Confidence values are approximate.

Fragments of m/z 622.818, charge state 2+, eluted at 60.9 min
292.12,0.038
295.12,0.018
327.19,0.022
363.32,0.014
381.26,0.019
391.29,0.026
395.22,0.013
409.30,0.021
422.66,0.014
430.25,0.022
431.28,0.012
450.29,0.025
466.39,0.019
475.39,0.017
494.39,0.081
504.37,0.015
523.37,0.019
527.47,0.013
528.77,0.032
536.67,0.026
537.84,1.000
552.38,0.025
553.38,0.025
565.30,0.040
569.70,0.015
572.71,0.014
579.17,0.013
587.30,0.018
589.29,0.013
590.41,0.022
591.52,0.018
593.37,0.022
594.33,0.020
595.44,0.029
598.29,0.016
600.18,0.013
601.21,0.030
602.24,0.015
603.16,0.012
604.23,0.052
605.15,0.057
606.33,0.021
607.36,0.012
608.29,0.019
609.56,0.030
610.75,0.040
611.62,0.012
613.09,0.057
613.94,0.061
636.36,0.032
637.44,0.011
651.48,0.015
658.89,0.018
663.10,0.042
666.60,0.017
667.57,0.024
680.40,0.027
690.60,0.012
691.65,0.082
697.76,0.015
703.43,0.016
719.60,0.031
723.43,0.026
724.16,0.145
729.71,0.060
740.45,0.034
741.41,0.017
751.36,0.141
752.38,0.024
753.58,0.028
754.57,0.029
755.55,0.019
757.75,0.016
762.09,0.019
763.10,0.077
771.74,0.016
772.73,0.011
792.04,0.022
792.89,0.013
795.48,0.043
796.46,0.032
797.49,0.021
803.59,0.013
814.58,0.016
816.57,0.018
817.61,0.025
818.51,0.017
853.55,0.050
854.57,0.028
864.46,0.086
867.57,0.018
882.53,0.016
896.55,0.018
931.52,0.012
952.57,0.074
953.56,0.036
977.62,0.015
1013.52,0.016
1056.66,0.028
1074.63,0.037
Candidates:
1) GLPILDADSMGR: 0.99
Formula: C52H89N15O18S
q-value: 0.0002
From protein: DUF917 domain-containing protein (CD630_17170, Q186S6)
Location: 119-130
Taxon: Clostridioides difficile
What each peak is: y_4 450.29, y_5 565.30, y_6 636.36, y_7 751.36, y_8 864.46, y_10 1074.63, y_10 2+ 537.84, b_5 494.39, b_6 609.56, b_7 680.40, b_8 795.48, y_10-H2O 1056.66, y_6 M+1 637.44, y_7 M+1 752.38

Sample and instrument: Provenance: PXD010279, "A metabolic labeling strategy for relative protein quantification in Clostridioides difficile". The sample analysed here came from Clostridioides difficile 630. Cytosolic protein from sonicated cells, 14N sample mixed 1:1 with 15N heavy standard, SDS-PAGE with 10 gel slices, in-gel trypsin digestion, iRT peptides; nanoLC C18 80 min gradient, LTQ Orbitrap Velos Pro, top-20 DDA. The enzyme used for digestion was trypsin. The measurements used LTQ Orbitrap Velos as the mass spectrometer and CID for fragmentation. Expect fragment mass errors of up to 0.5 m/z.